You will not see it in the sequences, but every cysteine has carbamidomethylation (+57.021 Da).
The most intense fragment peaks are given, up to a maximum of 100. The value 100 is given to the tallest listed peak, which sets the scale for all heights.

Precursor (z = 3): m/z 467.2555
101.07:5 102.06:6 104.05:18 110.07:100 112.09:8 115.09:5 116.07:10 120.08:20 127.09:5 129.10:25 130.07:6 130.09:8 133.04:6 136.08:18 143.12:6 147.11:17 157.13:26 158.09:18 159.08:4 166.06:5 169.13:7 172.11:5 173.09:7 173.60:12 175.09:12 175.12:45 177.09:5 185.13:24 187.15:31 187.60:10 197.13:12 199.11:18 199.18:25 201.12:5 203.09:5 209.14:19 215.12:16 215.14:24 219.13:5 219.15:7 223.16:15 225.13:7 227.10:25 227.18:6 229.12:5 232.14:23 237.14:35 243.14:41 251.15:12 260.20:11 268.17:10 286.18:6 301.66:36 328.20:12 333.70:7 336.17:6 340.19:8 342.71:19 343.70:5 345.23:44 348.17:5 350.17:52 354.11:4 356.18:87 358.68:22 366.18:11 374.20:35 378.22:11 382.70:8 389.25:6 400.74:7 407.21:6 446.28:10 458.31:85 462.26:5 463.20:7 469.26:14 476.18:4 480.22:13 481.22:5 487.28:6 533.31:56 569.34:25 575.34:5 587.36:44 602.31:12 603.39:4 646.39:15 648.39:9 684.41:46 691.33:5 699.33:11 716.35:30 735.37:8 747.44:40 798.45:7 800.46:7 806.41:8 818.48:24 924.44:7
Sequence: HVHIDNPELLGR, confident
Modified residues: none; Formula: C61H98N20O18; Calculated mass: 1398.7368 Da; Mass error: +5.6 ppm; Intensity explained: 64%; Backbone bonds with an ion: 10 of 11; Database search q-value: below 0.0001; Source protein: M-AAA protease subunit (CAALFM_C200700WA, Q5AD10); Position in protein: 538-549; Measured neutral mass: 1398.745 Da; Order taken from the database: H1-V2
Peak labels: imm. E (102.06), imm. H (110.07), imm. R-NH3 (112.09), y1-NH3+ (158.09), y1+ (175.12), b3++ (187.60), internal-PE-CO (199.11), internal-LL-CO (199.18), internal-ID-CO (201.12), a2+ (209.14), y2-NH3+ (215.12), internal-EL-CO (215.14), b2-H2O+ (219.13), internal-HI-CO (223.16), internal-EL-H2O (225.13), internal-PE (227.10), internal-LL (227.18), internal-ID (229.12), y2+ (232.14), b2+ (237.14), internal-EL (243.14), internal-HI (251.15), b5++ (301.66), y3-NH3+ (328.20), y6-H2O++ (333.70), internal-PEL (340.19), y6++ (342.71), y3+ (345.23), b6-NH3++ (350.17), b3-H2O+ (356.18), b6++ (358.68), internal-HID (366.18), b3+ (374.20), b7++ (407.21), y4+ (458.31), internal-HIDN (480.22), b4+ (487.28), y5-H2O+ (569.34), y5+ (587.36), b5+ (602.31), y6+ (684.41), b6-NH3+ (699.33), b6+ (716.35), y7+ (798.45), b8-H2O+ (924.44)

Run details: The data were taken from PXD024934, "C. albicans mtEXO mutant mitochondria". Taxonomy: Candida albicans. Experimental condition: material: isolated mitochondria; extract: FASP trypsin digest. Protein digestion was performed with trypsin. Instrument: LTQ Orbitrap Elite; fragmentation: HCD.